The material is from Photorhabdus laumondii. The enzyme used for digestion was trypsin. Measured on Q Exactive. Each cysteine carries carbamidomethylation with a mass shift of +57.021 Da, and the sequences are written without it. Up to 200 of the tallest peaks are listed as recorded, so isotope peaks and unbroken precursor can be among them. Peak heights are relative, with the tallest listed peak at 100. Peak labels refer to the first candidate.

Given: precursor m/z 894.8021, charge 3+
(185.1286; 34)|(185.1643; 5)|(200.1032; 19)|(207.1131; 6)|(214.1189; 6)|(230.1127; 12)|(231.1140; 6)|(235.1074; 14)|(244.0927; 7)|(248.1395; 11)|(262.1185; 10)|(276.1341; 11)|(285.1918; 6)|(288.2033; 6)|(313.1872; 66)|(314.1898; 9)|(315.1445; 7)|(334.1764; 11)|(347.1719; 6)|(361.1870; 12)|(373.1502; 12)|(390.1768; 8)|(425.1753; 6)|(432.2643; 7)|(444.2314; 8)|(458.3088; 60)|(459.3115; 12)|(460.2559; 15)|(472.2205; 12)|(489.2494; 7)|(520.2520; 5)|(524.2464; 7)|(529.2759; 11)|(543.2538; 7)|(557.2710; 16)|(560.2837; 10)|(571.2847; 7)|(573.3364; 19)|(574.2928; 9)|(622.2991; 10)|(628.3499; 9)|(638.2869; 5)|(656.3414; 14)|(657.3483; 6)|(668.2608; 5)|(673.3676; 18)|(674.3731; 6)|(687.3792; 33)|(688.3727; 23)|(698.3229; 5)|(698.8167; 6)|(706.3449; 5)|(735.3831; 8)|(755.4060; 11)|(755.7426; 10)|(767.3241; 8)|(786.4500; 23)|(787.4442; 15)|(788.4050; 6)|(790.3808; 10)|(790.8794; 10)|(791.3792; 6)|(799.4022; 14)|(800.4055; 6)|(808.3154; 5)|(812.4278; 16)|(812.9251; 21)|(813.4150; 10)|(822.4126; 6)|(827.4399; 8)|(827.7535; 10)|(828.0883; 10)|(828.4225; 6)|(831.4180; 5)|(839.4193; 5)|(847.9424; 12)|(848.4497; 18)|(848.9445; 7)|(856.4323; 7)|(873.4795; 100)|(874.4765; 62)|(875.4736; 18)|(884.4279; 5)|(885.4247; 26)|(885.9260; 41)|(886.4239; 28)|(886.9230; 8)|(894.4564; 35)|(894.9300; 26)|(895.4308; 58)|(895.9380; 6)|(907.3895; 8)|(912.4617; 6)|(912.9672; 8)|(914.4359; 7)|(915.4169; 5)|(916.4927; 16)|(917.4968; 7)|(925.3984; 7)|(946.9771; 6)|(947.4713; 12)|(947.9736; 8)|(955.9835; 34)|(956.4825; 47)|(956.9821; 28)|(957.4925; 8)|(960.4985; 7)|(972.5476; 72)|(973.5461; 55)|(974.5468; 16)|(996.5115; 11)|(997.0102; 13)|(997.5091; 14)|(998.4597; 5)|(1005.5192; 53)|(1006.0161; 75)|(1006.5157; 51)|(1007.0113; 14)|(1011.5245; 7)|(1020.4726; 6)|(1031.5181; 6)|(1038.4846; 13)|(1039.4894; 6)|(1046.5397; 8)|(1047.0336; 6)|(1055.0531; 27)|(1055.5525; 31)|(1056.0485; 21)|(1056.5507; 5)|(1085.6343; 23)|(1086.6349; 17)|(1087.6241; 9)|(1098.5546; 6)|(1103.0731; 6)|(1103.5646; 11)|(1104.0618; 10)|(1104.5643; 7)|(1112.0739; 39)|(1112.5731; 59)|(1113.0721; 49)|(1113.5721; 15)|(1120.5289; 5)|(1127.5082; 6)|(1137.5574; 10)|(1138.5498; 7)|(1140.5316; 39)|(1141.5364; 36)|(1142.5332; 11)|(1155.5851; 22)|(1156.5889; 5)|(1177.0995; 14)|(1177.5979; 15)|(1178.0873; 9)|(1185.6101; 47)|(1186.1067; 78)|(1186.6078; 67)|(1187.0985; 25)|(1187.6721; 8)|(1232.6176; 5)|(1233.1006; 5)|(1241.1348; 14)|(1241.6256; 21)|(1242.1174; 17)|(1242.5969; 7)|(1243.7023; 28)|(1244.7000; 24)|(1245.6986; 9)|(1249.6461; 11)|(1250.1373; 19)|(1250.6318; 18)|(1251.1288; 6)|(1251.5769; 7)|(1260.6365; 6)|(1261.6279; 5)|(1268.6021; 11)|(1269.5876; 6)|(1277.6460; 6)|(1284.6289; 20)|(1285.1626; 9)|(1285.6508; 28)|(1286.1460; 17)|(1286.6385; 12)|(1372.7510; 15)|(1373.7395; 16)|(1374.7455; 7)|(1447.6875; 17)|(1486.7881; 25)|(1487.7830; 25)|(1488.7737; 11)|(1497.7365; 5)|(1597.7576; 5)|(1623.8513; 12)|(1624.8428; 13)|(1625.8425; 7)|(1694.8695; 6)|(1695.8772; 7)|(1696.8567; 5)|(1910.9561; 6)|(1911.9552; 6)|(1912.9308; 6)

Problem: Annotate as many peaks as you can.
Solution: 288.2033 is y_2 +IR, 458.3088 is y_4 +GI, 573.3364 is y_5 +D, 687.3792 is y_6 +N, 786.4500 is y_7 +V, 873.4795 is y_8 +S, 972.5476 is y_9 +V, 1085.6343 is y_10 +I, 1243.7023 is y_12 +GT, 1372.7510 is y_13 +E, 1486.7881 is y_14 +N, 1623.8513 is y_15 +H, 812.4278 is y_15++, 847.9424 is y_16++ +A, 912.4617 is y_17++ +E, 1910.9561 is y_18 +S, 955.9835 is y_18++, 1005.5192 is y_19++ +V, 1055.0531 is y_20++ +V, 1112.0739 is y_21++ +N, 1185.6101 is y_22++ +F, 1249.6461 is y_23++ +Q, 1285.1626 is y_24++ +A, 185.1286 is b_2 +IA, 313.1872 is b_3 +Q, 460.2559 is b_4 +F, 673.3676 is b_6 +NV, 1597.7576 is b_15, 735.3831 is y_14-NH3++, 946.9771 is y_18-H2O++, 947.4713 is y_18-NH3++, 996.5115 is y_19-H2O++, 1103.0731 is y_21-H2O++, 1103.5646 is y_21-NH3++, 1177.0995 is y_22-NH3++, 1241.1348 is y_23-NH3++, 557.2710 is b_5-NH3, 656.3414 is b_6-NH3, 755.4060 is b_7-NH3, 790.3808 is b_15-H2O++, 285.1918 is a_3, 432.2643 is a_4, 200.1032 is AQ internal, 214.1189 is NV internal, 244.0927 is NE internal, 248.1395 is QF-CO internal, 262.1185 is FN internal, 276.1341 is QF internal, 347.1719 is AQF internal, 361.1870 is FNV internal, 390.1768 is QFN internal, 425.1753 is SEAH internal, 489.2494 is QFNV internal, 314.1898 is b_3 isotope, 459.3115 is y_4 isotope, 657.3483 is b_6-NH3 isotope, 674.3731 is b_6 isotope, 688.3727 is y_6 isotope, 787.4442 is y_7 isotope, 790.8794 is b_15-H2O++ isotope, 791.3792 is b_15-H2O++ 2nd isotope, 812.9251 is y_15++ isotope, 813.4150 is y_15++ 2nd isotope, 848.4497 is y_16++ isotope, 848.9445 is y_16++ 2nd isotope, 874.4765 is y_8 isotope, 875.4736 is y_8 2nd isotope, 912.9672 is y_17++ isotope, 947.9736 is y_18-NH3++ isotope, 956.4825 is y_18++ isotope, 956.9821 is y_18++ 2nd isotope, 957.4925 is y_18++ 3rd isotope, 973.5461 is y_9 isotope, 974.5468 is y_9 2nd isotope, 997.0102 is y_19-H2O++ isotope, 997.5091 is y_19-H2O++ 2nd isotope, 1006.0161 is y_19++ isotope, 1006.5157 is y_19++ 2nd isotope, 1007.0113 is y_19++ 3rd isotope, 1055.5525 is y_20++ isotope, 1056.0485 is y_20++ 2nd isotope, 1056.5507 is y_20++ 3rd isotope, 1086.6349 is y_10 isotope, 1087.6241 is y_10 2nd isotope, 1104.0618 is y_21-NH3++ isotope, 1104.5643 is y_21-NH3++ 2nd isotope, 1112.5731 is y_21++ isotope, 1113.0721 is y_21++ 2nd isotope, 1113.5721 is y_21++ 3rd isotope, 1177.5979 is y_22-NH3++ isotope, 1178.0873 is y_22-NH3++ 2nd isotope, 1186.1067 is y_22++ isotope, 1186.6078 is y_22++ 2nd isotope, 1187.0985 is y_22++ 3rd isotope, 1241.6256 is y_23-NH3++ isotope, 1242.1174 is y_23-NH3++ 2nd isotope, 1244.7000 is y_12 isotope, 1245.6986 is y_12 2nd isotope, 1250.1373 is y_23++ isotope, 1250.6318 is y_23++ 2nd isotope, 1251.1288 is y_23++ 3rd isotope, 1373.7395 is y_13 isotope, 1374.7455 is y_13 2nd isotope, 1487.7830 is y_14 isotope, 1488.7737 is y_14 2nd isotope, 1624.8428 is y_15 isotope, 1625.8425 is y_15 2nd isotope, 1911.9552 is y_18 isotope, 1912.9308 is y_18 2nd isotope

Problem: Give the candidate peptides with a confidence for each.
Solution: IAQFNVVSEAHNEGTIVSVNDGIIR [confident]